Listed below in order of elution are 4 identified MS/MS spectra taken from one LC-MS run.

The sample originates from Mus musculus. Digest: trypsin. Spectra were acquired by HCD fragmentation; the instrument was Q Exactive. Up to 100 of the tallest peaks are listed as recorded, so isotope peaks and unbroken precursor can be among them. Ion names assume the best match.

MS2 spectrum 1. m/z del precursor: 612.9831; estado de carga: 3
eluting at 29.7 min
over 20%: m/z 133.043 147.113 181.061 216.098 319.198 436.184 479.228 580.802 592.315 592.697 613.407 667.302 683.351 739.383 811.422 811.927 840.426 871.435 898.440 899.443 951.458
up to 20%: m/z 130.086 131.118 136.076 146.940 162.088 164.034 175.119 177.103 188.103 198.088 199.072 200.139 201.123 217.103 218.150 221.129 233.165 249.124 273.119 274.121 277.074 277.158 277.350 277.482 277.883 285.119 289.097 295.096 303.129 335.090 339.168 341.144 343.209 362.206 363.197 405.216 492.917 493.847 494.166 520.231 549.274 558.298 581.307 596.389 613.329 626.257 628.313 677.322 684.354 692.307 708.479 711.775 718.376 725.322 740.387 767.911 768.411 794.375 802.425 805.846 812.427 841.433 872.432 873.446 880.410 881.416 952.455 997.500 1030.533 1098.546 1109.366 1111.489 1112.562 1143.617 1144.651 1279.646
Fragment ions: 147.113 = y1; 218.150 = y2; 319.198 = y3; 479.228 = y4; 592.315 = y5; 739.383 = y6; 840.426 = y7; 1279.646 = y12; 718.376 = y13 2+; 767.911 = y14 2+; 811.422 = y15 2+; 216.098 = b2; 303.129 = b3; 558.298 = b5; 898.440 = b9; 997.500 = b10; 1098.546 = b11; 130.086 = y1-NH3; 200.139 = y2-H2O; 201.123 = y2-NH3; 802.425 = y15-H2O 2+; 198.088 = b2-H2O; 199.072 = b2-NH3; 285.119 = b3-H2O; 880.410 = b9-H2O; 881.416 = b9-NH3; 188.103 = a2; 221.129 = int. TF-CO; 249.124 = int. TF; 274.121 = int. IC(+57.02); 341.144 = int. PGAD; 343.209 = int. SVR; 362.206 = int. TFI; 133.043 = immonium C(cam); 217.103 = b2 13C; 740.387 = y6 13C; 768.411 = y14 2+ 13C; 811.927 = y15 2+ 13C; 812.427 = y15 2+ 13C2; 841.433 = y7 13C; 899.443 = b9 13C
Shortlist:
* SQSVRPGADVTFIC(+57.02)TAK, probability 99%

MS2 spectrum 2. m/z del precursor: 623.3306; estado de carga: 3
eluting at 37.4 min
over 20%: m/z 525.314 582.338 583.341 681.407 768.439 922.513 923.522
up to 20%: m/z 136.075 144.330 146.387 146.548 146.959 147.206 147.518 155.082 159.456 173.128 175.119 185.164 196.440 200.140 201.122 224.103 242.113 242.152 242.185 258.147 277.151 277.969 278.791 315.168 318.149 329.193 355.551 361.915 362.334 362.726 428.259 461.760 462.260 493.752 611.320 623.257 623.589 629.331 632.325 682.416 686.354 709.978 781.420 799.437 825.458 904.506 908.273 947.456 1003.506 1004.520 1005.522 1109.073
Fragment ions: 175.119 = y1; 329.193 = y3; 428.259 = y4; 525.314 = y5; 582.338 = y6; 681.407 = y7; 768.439 = y8; 825.458 = y9; 922.513 = y10; 461.760 = y10 2+; 258.147 = b3; 315.168 = b4; 629.331 = b7; 686.354 = b8; 799.437 = b9; 904.506 = y10-H2O; 611.320 = b7-H2O; 781.420 = b9-H2O; 155.082 = int. PG; 224.103 = int. PGS-H2O; 242.113 = int. PGS; 318.149 = int. GLM(+15.99); 462.260 = y10 2+ 13C; 583.341 = y6 13C; 682.416 = y7 13C; 923.522 = y10 13C
Shortlist:
* SGLGSQVGLM(+15.99)PGSVGPVGPR, probability 99%

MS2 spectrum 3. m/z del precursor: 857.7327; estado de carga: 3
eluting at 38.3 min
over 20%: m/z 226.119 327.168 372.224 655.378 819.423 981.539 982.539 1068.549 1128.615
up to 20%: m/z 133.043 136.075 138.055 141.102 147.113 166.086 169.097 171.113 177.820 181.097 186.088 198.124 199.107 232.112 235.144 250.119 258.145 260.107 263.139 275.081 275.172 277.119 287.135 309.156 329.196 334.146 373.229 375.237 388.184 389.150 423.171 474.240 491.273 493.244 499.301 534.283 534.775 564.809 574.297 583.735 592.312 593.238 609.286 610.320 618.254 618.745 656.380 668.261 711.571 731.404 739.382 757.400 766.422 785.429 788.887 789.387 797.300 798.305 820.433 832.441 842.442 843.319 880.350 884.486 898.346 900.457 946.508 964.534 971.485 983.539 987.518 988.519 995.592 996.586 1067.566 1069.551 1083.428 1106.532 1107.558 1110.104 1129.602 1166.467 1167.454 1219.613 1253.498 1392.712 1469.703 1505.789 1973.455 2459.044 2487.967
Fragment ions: 147.113 = y1; 275.172 = y2; 372.224 = y3; 655.378 = y6; 884.486 = y8; 981.539 = y9; 491.273 = y9 2+; 1128.615 = y10; 564.809 = y10 2+; 263.139 = b2; 423.171 = b3; 668.261 = b5; 797.300 = b6; 898.346 = b7; 1083.428 = b9; 258.145 = y2-NH3; 1166.467 = b10-H2O; 1167.454 = b10-NH3; 235.144 = a2; 287.135 = int. TGQ; 309.156 = int. PTQ-H2O; 327.168 = int. PTQ; 388.184 = int. TGQT; 610.320 = int. PTQPSV; 133.043 = immonium C(cam); 136.075 = immonium Y; 373.229 = y3 13C; 656.380 = y6 13C; 798.305 = b6 13C; 982.539 = y9 13C; 983.539 = y9 13C2
Shortlist:
* VYC(+57.02)NMETGQTC(+57.02)VFPTQPSVPQK, probability 99%
Further peaks fit a co-eluting peptide: TKTETITGFQVDAIPANGQTPVQR, charge 3, m/z 858.12; its peaks: 499.301 = y4; 785.429 = y7; 832.441 = b8; 1067.566 = y10; 1392.712 = b13; 1505.789 = b14

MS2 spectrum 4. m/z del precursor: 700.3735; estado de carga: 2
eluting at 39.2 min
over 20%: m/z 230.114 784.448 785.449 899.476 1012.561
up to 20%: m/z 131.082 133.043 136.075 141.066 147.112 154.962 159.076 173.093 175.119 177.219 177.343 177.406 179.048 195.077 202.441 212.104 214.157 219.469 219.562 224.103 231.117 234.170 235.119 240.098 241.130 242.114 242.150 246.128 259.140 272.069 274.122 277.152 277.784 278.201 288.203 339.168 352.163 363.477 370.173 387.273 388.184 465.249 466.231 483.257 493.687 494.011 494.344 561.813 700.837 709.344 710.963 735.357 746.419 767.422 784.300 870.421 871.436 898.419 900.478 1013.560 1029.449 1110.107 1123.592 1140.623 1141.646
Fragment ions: 175.119 = y1; 288.203 = y2; 387.273 = y3; 784.448 = y6; 899.476 = y7; 1012.561 = y8; 1140.623 = y9; 159.076 = b2; 388.184 = b4; 767.422 = y6-NH3; 1123.592 = y9-NH3; 561.813 = y9-H2O 2+; 141.066 = b2-H2O; 242.114 = b3-H2O; 370.173 = b4-H2O; 483.257 = b5-H2O; 131.082 = a2; 212.104 = int. PN; 214.157 = int. QI-CO; 230.114 = int. TQ; 242.150 = int. QI; 231.117 = int. TQ 13C; 785.449 = y6 13C; 900.478 = y7 13C; 1013.560 = y8 13C
Shortlist:
* GTTQIDPNWVIR, probability 99%